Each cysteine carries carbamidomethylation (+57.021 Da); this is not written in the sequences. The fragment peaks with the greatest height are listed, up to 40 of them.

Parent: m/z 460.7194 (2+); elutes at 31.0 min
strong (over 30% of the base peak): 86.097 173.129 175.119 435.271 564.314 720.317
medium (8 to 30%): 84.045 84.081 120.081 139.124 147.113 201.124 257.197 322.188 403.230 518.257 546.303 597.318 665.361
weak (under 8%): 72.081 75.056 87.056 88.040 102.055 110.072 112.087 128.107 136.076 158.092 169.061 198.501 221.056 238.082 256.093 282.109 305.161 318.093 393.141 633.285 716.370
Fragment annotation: [(175.119, "y1"), (403.230, "y3"), (518.257, "y4"), (633.285, "y5"), (720.317, "y6"), (201.124, "b2"), (158.092, "y1-NH3"), (173.129, "a2"), (318.093, "internal-SDD"), (86.097, "imm(L/I)"), (88.040, "imm(D)"), (112.087, "imm(R-NH3)")]
Best hit: SISDDLDR
Match confidence: very high, 99%
PTMs: none; Calculated monoisotopic mass: 919.4247 Da; Error: -0.5 ppm; Share of listed intensity explained: 50%; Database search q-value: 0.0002; Precursor neutral mass: 919.424 Da; Order not shown by the fragments: S1-I2, L6-D7

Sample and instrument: organism=Schistosoma mansoni. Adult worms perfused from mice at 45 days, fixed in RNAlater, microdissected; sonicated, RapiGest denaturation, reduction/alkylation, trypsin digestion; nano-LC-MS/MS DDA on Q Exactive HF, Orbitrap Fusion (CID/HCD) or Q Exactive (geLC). Sample conditions: material: esophageal fragment; time: adult, 45 days after mouse infection. Peptides were generated by digestion with trypsin.